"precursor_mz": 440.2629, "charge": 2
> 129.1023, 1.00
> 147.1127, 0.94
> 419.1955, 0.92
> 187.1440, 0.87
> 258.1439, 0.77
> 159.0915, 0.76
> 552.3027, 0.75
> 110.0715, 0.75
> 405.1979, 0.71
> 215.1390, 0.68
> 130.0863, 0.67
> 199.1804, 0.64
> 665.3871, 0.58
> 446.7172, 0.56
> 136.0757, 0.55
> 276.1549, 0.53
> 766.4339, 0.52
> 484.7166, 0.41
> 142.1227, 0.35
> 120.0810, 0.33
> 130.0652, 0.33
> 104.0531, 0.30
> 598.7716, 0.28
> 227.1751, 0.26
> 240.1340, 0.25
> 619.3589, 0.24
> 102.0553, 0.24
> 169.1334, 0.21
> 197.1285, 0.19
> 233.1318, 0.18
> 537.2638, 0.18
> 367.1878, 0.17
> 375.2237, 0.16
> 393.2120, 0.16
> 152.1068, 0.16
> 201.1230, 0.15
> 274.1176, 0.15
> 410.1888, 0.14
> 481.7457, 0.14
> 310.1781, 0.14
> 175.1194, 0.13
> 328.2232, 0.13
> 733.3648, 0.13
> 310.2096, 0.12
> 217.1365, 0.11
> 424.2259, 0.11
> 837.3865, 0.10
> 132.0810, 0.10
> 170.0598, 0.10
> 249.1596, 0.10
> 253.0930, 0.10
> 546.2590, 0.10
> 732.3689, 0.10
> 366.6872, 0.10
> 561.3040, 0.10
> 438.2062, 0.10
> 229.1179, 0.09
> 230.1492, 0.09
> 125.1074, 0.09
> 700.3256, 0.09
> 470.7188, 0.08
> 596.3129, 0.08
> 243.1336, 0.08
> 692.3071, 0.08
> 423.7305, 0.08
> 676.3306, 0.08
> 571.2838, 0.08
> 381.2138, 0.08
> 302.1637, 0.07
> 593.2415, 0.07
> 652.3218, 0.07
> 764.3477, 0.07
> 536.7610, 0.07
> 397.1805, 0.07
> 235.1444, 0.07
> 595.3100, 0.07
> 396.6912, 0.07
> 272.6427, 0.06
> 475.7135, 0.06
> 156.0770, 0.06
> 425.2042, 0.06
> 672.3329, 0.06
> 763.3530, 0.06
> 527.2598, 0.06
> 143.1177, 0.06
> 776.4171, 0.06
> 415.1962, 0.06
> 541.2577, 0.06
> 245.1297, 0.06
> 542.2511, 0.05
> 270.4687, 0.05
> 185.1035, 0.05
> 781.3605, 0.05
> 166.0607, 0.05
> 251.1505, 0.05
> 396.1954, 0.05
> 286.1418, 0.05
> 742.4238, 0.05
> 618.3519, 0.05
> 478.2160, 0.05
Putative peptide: LTILYT[Formyl]K [good]
Error: -0.1 ppm | Matched intensity: 38% | Cleavages seen: 5 of 6 | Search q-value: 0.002 | Source protein: NADH dehydrogenase [ubiquinone] 1 alpha subcomplex subunit 5 (Ndufa5, Q9CPP6) | Order taken from the database: L4-Y5
Fragment assignments: {"147.1127": "y1+", "276.1549": "y2+", "552.3027": "y4+", "665.3871": "y5+", "766.4339": "y6+", "215.1390": "b2+", "328.2232": "b3+", "129.1023": "y1-H2O+", "130.0863": "y1-NH3+", "258.1439": "y2-H2O+", "197.1285": "b2-H2O+", "310.2096": "b3-H2O+", "187.1440": "a2+", "136.0757": "imm Y"}

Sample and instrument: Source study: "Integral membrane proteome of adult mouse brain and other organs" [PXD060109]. The sample originates from Mus musculus. Experimental condition: genotype: wild type; material: heart; extract: integral membrane fraction (carbonate-extracted); time: adult. Peptides were generated by digestion with trypsin.